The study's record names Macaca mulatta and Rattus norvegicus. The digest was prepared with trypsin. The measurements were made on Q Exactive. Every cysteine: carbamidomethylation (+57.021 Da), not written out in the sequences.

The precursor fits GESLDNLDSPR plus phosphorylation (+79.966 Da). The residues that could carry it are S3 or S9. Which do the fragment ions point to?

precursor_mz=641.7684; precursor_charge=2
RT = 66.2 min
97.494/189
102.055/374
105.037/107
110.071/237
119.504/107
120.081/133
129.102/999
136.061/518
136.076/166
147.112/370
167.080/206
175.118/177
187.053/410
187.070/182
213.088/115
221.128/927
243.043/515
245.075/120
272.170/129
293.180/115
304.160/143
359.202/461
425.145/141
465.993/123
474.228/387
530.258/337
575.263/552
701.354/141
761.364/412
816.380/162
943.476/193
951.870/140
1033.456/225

GES(ph)LDNLDSPR, modified at S3. Evidence: y3 at 359.202, y4 at 474.228 and y7 at 816.380. Fits S3. Does not fit S9.

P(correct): 99%
Peak annotations: 175.118 = y1, 272.170 = y2, 359.202 = y3, 474.228 = y4, 701.354 = y6, 816.380 = y7, 187.070 = b2, 102.055 = imm. E